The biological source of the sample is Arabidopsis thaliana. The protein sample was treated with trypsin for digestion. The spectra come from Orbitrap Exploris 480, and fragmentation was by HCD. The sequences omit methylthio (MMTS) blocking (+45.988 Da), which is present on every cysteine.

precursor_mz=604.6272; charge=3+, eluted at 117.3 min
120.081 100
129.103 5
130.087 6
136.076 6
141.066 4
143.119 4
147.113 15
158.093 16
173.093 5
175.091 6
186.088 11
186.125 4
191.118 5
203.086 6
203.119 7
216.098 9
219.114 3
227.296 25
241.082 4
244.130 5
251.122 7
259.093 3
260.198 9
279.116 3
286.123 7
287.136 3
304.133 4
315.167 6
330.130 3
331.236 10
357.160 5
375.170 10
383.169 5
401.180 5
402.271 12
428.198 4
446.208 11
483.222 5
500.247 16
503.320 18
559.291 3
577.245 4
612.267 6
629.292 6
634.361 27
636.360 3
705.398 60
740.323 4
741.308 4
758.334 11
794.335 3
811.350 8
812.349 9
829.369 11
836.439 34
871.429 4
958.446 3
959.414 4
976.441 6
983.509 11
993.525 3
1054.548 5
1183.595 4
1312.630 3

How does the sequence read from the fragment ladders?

The precursor sits at m/z 604.6272 with charge 3+, so the neutral mass is 1810.860 Da.

Series: y; read from: C-terminus; start: water plus a proton (19.018):
y1 147.113: +128.095 = K
y2 260.198: +113.085 = L/I
y3 331.236: +71.038 = A
y4 402.271: +71.035 = A
y5 503.320: +101.049 = T
y6 634.361: +131.041 = M
y7 705.398: +71.037 = A
y8 836.439: +131.041 = M
y9 983.509: +147.070 = F
y10 1054.548: +71.039 = A
y11 1183.595: +129.047 = E
y12 1312.630: +129.035 = E
The last y ion falls 499.24 short of MH+, which corresponds to a gap (residues unknown)

b series, reading in from the N-terminus, initial value a proton (1.007):
b2 186.088: +185.081 = a gap that fits A + N, or G + Q (order open)
b3 287.136: +101.048 = T
b4 401.180: +114.044 = N
b5 500.247: +99.067 = V
b6 629.292: +129.045 = E
b7 758.334: +129.042 = E
b8 829.369: +71.035 = A
b9 976.441: +147.072 = F

Reading, N- to C-terminus: [gap 185.081]TNVEEAFMAMTAALK (unresolved stretches are given as masses). L is written for L/I.

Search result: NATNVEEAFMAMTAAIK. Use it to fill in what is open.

185.081: NA, 185.080 by calculation
Calculated mass 1810.859 Da; observed 1810.860 Da.

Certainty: 99%
Fragment matches: y1 +K (147.113), y2 +I (260.198), y3 +A (331.236), y4 +A (402.271), y5 +T (503.320), y6 +M (634.361), y7 +A (705.398), y8 +M (836.439), y9 +F (983.509), y10 +A (1054.548), y11 +E (1183.595), y12 +E (1312.630), b2 +NA (186.088), b3 +T (287.136), b4 +N (401.180), b5 +V (500.247), b6 +E (629.292), b7 +E (758.334), b8 +A (829.369), b9 +F (976.441), y1-H2O (129.103), y1-NH3 (130.087), b4-H2O (383.169), b5-NH3 (483.222), b6-NH3 (612.267), b7-H2O (740.323), b7-NH3 (741.308), b8-NH3 (812.349), b9-NH3 (959.414), a2 (158.093), internal AT (173.093), internal MA-CO (175.091), internal AF-CO (191.118), internal MA (203.086), internal TN (216.098), internal AF (219.114), internal EE-H2O (241.082), internal TAA (244.130), internal FM-CO (251.122), internal EE (259.093), internal FM (279.116), internal AMT-H2O (286.123), internal AMT (304.133), internal TNV (315.167), internal EEA (330.130), internal AMTA (375.170), imm. F (120.081)